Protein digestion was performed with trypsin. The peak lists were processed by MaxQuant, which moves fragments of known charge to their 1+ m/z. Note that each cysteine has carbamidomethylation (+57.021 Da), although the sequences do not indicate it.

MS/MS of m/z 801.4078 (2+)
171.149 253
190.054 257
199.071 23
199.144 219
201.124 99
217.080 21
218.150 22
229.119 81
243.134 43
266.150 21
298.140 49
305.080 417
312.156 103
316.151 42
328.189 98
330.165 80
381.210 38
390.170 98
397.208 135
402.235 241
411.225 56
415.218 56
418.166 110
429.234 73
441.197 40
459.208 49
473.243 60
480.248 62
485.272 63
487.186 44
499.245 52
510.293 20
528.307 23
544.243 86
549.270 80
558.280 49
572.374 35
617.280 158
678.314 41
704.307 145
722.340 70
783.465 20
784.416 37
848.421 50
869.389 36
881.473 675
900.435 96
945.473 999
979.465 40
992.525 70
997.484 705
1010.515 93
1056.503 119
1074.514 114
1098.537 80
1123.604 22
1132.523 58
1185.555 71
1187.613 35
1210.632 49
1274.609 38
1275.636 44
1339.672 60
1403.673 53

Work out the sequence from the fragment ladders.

A precursor at m/z 801.4078 with charge 2+ means a neutral mass of 1600.801 Da.

y ions in order from the C-terminus, measured from water plus a proton (19.018):
y2 218.150: +199.132 = a gap consistent with A + K
y4 402.235: +184.085 = a gap consistent with P + S
y5 549.270: +147.035 = M(+15.99)
y6 678.314: +129.044 = E
y8 848.421: +170.107 = a gap consistent with A + V, or G + L/I
y9 945.473: +97.052 = P
y10 1074.514: +129.041 = E
y11 1187.613: +113.099 = L/I
y13 1403.673: +216.060 = a gap consistent with D + T, or E + S
Mass difference, last y ion to MH+: 198.14 = possibly V + V

b series read N-terminus first; origin at a proton (1.007):
b2 199.144: +198.137 = possibly V + V
b3 328.189: +129.045 = E
b4 415.218: +87.029 = S
b5 528.307: +113.089 = L/I

Combined: [198.137 Da]ESLEP[170.107 Da]EM[+15.9949][184.085 Da][199.132 Da]. These steps give only the mass of each gap. L stands for leucine or isoleucine, which have the same mass.

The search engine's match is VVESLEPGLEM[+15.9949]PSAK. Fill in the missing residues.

198.137: VV, 198.137 by calculation
170.107: GL, 170.106 by calculation
184.085: PS, 184.085 by calculation
199.132: AK, 199.132 by calculation
The peptide's calculated mass is 1600.802 Da.

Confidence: 0.99
Matched peaks:
- y2, 218.150
- y4, 402.235
- y5, 549.270
- y6, 678.314
- y8, 848.421
- y9, 945.473
- y9(2+), 473.243
- y10, 1074.514
- y11, 1187.613
- y13, 1403.673
- b2, 199.144
- b3, 328.189
- b4, 415.218
- b5, 528.307
- y2-NH3, 201.124
- y5-CH4SO, 485.272
- y8-CH4SO, 784.416
- y9-CH4SO, 881.473
- y10-CH4SO, 1010.515
- y10-H2O, 1056.503
- y11-CH4SO, 1123.604
- y12-CH4SO, 1210.632
- y13-CH4SO, 1339.672
- b4-H2O, 397.208
- b5-H2O, 510.293
- a2, 171.149
- int VES-H2O, 298.140
- int ESL-H2O, 312.156
- int VES, 316.151
- int ESL, 330.165
- int LEM[+15.9949], 390.170
- int VESL, 429.234
- int ESLE, 459.208
- int PGLEM[+15.9949], 544.243